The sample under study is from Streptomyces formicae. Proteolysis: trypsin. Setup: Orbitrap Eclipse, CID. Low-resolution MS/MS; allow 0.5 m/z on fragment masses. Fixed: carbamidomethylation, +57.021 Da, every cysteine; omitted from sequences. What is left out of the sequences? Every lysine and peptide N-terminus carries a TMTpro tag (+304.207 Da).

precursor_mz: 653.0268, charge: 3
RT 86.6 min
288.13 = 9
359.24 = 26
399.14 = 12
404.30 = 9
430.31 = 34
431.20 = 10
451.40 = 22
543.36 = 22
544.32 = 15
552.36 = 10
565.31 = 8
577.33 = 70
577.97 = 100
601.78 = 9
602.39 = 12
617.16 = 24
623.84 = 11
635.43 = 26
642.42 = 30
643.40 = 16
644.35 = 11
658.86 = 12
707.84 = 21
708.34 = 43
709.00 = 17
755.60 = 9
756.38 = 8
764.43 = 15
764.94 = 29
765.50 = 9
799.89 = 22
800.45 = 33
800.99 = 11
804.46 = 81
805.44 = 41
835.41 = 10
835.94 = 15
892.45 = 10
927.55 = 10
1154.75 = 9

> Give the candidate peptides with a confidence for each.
{"VGNGGDPEGDIVLAALR": "firm"}

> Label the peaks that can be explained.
{"y2": 288.13, "y3": 359.24, "b1": 404.30, "y4": 430.31, "y4 13C": 431.20, "b7^2+": 451.40, "y5": 543.36, "y11^2+": 577.33, "b10^2+": 601.78, "y6": 642.42, "y6 13C": 643.40, "b12^2+": 708.34, "y7": 755.60, "b13^2+": 764.43, "b14^2+": 799.89, "b6": 804.46, "b6 13C": 805.44, "b15^2+": 835.94, "b16^2+": 892.45, "y9": 927.55}

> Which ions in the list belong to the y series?
y2, y3, y4, y5, y6, y7, y9 and y11.

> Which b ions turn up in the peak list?
b1, b6, b7, b10, b12, b13, b14, b15 and b16.

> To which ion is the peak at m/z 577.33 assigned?
Ion: y11^2+. m/z: 577.33. Corresponds to the last 11 residues (PEGDIVLAALR), charge 2+.

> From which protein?
CobN component of cobalt chelatase involved in B12 biosynthesis (KY5_6081c, A0A291QHA5), residues 518 to 534.